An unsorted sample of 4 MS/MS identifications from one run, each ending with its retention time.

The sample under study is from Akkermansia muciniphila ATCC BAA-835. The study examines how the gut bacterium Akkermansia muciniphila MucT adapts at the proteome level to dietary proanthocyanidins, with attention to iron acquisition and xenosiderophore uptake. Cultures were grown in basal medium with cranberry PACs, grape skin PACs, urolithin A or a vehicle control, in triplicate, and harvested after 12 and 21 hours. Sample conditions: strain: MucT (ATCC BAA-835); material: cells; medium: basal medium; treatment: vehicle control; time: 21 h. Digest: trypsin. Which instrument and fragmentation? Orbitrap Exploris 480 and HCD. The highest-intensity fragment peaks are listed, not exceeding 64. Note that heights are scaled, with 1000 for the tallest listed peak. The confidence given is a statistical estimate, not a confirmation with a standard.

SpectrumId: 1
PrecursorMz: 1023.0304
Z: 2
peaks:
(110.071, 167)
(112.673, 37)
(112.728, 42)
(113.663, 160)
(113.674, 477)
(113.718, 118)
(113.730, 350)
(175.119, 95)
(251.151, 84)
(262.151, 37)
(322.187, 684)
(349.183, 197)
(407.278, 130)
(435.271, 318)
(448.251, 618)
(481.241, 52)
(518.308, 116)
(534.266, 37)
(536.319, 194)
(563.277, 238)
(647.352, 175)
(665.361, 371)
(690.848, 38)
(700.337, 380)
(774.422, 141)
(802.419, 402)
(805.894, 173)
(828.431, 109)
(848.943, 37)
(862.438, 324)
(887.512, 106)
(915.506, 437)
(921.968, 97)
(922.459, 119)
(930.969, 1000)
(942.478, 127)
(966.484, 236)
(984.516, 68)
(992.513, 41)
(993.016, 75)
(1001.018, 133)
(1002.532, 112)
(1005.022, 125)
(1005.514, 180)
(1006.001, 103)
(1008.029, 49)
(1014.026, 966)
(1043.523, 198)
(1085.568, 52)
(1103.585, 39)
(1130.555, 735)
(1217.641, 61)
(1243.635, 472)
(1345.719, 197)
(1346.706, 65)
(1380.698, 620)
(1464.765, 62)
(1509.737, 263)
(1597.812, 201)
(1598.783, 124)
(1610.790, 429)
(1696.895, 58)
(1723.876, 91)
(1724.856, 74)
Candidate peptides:
#1 IAHLTEHLSTNKHDVSSR - confident
Explained peaks: y_16^2 (930.969); p-18^2 (1014.026); y_10 (1130.555); b_3 (322.187); y_12 (1380.698); y_4 (448.251); y_11 (1243.635); b_8 (915.506); y_14 (1610.790); b_7 (802.419); y_6 (700.337); b_6 (665.361); y_15^2 (862.438); b_4 (435.271); y_13 (1509.737); y_5 (563.277); y_17^2 (966.484); b_14 (1597.812); y_9 (1043.523); b_12 (1345.719); y_3 (349.183); b_5 (536.319); b_6-18 (647.352); y_14^2 (805.894); imm H (110.071); a_7 (774.422); a_4 (407.278); y_8 (942.478); y_16-17^2 (922.459); b_5-18 (518.308); b_9 (1002.532); y_7 (828.431); a_8 (887.512); y_16-18^2 (921.968); y_1 (175.119); y_15 (1723.876); int(HL) (251.151); b_9-18 (984.516); b_13-18 (1464.765); int(HLTE) (481.241); b_10-18 (1085.568); b_10 (1103.585); y_12^2 (690.848); y_2 (262.151); b_15^2 (848.943)
tR = 10.1 min

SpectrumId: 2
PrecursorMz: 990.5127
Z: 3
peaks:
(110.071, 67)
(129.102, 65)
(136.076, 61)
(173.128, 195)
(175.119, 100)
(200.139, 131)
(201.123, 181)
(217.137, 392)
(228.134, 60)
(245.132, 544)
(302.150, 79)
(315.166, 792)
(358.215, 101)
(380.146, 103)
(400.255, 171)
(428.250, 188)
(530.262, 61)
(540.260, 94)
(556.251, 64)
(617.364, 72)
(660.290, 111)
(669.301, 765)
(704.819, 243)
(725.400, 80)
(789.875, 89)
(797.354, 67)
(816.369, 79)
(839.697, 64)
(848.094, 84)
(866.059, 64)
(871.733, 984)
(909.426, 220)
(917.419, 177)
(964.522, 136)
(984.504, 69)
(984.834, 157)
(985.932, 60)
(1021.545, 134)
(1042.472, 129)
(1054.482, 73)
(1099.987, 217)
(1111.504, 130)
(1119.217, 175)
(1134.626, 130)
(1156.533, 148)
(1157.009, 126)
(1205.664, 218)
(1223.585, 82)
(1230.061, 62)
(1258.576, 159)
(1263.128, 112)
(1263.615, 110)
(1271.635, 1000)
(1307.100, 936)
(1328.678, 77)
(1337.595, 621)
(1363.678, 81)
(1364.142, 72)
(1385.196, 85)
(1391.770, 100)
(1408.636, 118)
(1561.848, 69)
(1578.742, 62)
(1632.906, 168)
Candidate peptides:
#1 SLNIPVARPINTDGLAPEGHTFESMFR - probable
Explained peaks: y_23^2 (1271.635); b_3 (315.166); y_5 (669.301); y_11 (1337.595); y_12^2 (704.819); a_2 (173.128); b_4 (428.250); b_2 (201.123); y_7 (917.419); a_4 (400.255); b_16 (1632.906); p-17^3 (984.834); int(LN-28) (200.139); y_9 (1111.504); y_12 (1408.636); y_23-17^2 (1263.128); y_11-18^2 (660.290); b_13 (1391.770); y_1 (175.119); y_4 (540.260); y_14^2 (789.875); y_25^2 (1385.196); y_6 (816.369); y_8 (1054.482); p-18^3 (984.504); b_15 (1561.848); imm H (110.071); y_9^2 (556.251); y_14 (1578.742); int(LN) (228.134)
tR = 37.1 min

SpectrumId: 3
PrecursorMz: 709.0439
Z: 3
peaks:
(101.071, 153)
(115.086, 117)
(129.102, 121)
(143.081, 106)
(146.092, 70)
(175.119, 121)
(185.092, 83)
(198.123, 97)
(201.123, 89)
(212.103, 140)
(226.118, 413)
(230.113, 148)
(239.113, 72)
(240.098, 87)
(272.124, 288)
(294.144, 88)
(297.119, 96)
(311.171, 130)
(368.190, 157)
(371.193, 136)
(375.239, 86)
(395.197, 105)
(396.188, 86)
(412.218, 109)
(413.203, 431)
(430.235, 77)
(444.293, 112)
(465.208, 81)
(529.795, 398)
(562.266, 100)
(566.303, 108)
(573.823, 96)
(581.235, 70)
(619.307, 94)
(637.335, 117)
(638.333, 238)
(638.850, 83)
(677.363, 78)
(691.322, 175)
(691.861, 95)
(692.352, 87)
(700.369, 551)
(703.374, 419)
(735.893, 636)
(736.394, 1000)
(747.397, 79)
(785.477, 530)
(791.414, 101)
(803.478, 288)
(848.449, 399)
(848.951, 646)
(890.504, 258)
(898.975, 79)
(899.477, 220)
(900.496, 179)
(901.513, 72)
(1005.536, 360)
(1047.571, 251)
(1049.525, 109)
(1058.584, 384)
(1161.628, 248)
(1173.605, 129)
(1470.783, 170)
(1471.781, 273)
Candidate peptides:
#1 QTVTPQPTVDPLTKEDISR - confident
Explained peaks: y_13^2 isotope (736.394); y_13^2 (735.893); b_4-17 (413.203); p-17^3 (703.374); y_7 (848.449); y_9^2 (529.795); y_9 (1058.584); y_13 isotope (1471.781); y_13 (1470.783); a_1 (101.071); b_2 (230.113); b_2-18 (212.103); b_3-18 (311.171); y_10 (1173.605); y_1 (175.119); b_6-18 (637.335); b_4-18 (412.218); b_10-18 (1049.525); y_14-17^2 (791.414); y_5 (619.307); y_3 (375.239); y_16^2 (898.975); y_6 (747.397); b_4 (430.235)
tR = 23.5 min

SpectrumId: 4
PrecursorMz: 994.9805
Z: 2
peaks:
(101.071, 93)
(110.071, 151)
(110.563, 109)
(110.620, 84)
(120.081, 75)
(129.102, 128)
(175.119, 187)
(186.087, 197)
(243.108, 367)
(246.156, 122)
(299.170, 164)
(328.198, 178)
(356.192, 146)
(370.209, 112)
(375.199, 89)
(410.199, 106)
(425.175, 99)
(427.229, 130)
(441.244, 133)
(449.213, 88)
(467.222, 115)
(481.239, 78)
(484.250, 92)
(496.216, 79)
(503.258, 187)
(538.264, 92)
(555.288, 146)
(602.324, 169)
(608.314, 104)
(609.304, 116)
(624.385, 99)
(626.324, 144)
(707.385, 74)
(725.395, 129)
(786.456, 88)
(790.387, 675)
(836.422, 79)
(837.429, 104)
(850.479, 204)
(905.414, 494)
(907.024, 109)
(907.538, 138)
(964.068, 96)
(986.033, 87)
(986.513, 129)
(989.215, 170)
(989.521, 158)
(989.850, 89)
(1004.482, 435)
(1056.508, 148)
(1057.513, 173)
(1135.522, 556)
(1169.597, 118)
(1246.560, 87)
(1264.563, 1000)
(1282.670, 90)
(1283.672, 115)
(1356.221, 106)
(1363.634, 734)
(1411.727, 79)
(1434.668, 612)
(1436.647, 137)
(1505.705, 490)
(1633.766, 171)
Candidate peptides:
#1 GQGLQAAVEMVDGMVQEAR - confident
Explained peaks: y_11 (1264.563); y_12 (1363.634); y_7 (790.387); y_13 (1434.668); y_10 (1135.522); y_8 (905.414); y_14 (1505.705); y_9 (1004.482); b_3 (243.108); b_2 (186.087); y_1 (175.119); y_4 (503.258); a_4 (328.198); y_15 (1633.766); y_5 (602.324); int(QGL) (299.170); b_4 (356.192); b_6 (555.288); b_7 (626.324); int(QGLQ) (427.229); b_8 (725.395); y_2 (246.156); b_7-17 (609.304); b_5-17 (467.222); int(GLQA) (370.209); b_7-18 (608.314); imm Q (101.071); b_5 (484.250); b_6-17 (538.264); y_3 (375.199); y_11-18 (1246.560); b_9-18 (836.422); b_8-18 (707.385)
tR = 49.6 min